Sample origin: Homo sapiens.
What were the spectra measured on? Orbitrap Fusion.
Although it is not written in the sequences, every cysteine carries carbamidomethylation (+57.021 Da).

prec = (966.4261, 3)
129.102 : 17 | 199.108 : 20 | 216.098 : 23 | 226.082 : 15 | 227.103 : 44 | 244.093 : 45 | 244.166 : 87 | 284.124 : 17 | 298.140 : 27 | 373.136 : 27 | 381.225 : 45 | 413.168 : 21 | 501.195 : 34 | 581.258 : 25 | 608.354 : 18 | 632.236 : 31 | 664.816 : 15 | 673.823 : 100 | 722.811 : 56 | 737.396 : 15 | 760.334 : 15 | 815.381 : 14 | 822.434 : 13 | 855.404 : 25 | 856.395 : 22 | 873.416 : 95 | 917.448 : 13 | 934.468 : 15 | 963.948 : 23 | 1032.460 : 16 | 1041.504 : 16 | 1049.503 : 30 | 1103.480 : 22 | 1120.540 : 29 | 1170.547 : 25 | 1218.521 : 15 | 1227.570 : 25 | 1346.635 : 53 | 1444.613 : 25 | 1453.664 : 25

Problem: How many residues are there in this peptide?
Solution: Residues: 25.

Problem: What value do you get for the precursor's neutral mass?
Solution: It comes to 2896.256 Da, via (m/z − 1.00728) × 3.

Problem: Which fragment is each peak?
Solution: 244.166 is y(2)+ +PK, 381.225 is y(3)+ +H, 608.354 is y(5)+ +QV, 737.396 is y(6)+ +E, 1032.460 is y(8)+ +S[Phospho]Q, 1218.521 is y(10)+ +AD, 1444.613 is y(12)+ +PE, 722.811 is y(12)++, 244.093 is b(2)+ +NE, 373.136 is b(3)+ +E, 501.195 is b(4)+ +Q, 632.236 is b(5)+ +M, 760.334 is b(6)+ +K, 873.416 is b(7)+ +L, 1041.504 is b(9)+ +PA, 1170.547 is b(10)+ +E, 1227.570 is b(11)+ +G, 1453.664 is b(13)+ +PE, 129.102 is y(1)-H2O+, 934.468 is y(8)-H3PO4+, 1049.503 is y(9)-H3PO4+, 1120.540 is y(10)-H3PO4+, 1346.635 is y(12)-H3PO4+, 673.823 is y(12)-H3PO4++, 815.381 is y(15)-H3PO4++, 963.948 is y(18)-H3PO4++, 226.082 is b(2)-H2O+, 855.404 is b(7)-H2O+, 856.395 is b(7)-NH3+, 216.098 is a(2)+, 199.108 is int PE-CO, 227.103 is int PE, 284.124 is int EGP, 298.140 is int PAE, 413.168 is int EGPE, 581.258 is int PAEGPE

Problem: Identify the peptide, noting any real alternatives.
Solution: NEEQMKLPAEGPEPEADS[Phospho]QEQVHPK - 0.99

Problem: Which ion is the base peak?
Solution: The peak at m/z 673.823 is assigned to y(12)-H3PO4++, which represents the last 12 residues (PEADSQEQVHPK), charge 2+ after loss of phosphoric acid.

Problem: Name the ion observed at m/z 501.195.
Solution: The ion b(4)+ gives the peak at m/z 501.195; it corresponds to the first 4 residues (NEEQ), charge 1+.